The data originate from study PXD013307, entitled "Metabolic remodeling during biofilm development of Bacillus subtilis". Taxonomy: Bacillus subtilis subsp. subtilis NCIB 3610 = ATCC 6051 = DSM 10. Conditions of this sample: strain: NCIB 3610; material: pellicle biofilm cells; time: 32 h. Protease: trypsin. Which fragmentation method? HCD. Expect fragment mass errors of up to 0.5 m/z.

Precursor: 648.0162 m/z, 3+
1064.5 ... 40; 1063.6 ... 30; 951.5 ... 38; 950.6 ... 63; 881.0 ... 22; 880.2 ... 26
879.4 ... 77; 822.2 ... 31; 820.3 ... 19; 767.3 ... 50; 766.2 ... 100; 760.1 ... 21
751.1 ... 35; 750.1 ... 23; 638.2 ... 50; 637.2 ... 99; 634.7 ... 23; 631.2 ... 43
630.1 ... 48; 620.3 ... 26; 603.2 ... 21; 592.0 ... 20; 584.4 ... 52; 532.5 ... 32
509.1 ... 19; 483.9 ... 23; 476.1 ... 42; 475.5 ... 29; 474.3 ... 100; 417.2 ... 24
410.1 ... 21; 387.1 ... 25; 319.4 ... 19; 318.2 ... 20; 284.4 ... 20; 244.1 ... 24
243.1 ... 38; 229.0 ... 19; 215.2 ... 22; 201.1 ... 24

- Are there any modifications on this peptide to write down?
  No modification to report.

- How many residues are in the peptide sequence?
  16 residues in total.

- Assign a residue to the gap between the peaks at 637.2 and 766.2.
  The interval measures 129.0 and matches glutamate (E), residue mass 129.0.

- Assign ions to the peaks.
  474.3 (y4) | 766.2 (y6) | 637.2 (y5) | 879.4 (y7) | 950.6 (b8) | 767.3 (y6 isotope) | 638.2 (y5 isotope) | 476.1 (b8++) | 951.5 (b8 isotope) | 532.5 (b9++) | 822.2 (b7) | 1063.6 (b9) | 475.5 (y4 isotope) | 620.3 (y5-NH3) | 880.2 (y7 isotope) | 201.1 (b2) | 417.2 (y3) | 820.3 (b14++)

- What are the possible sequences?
  SIIEHLEQLLEYGLER
ID confidence: 99%

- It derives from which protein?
  Galactose-1-phosphate uridylyltransferase (galT, P39575), residues 2 to 17.

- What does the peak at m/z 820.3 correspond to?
  The peak at m/z 820.3 is b14++: the first 14 residues (SIIEHLEQLLEYGL), charge 2+.

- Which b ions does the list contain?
  b2, b7, b8, b9 and b14.

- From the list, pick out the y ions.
  y3, y4, y5, y6 and y7.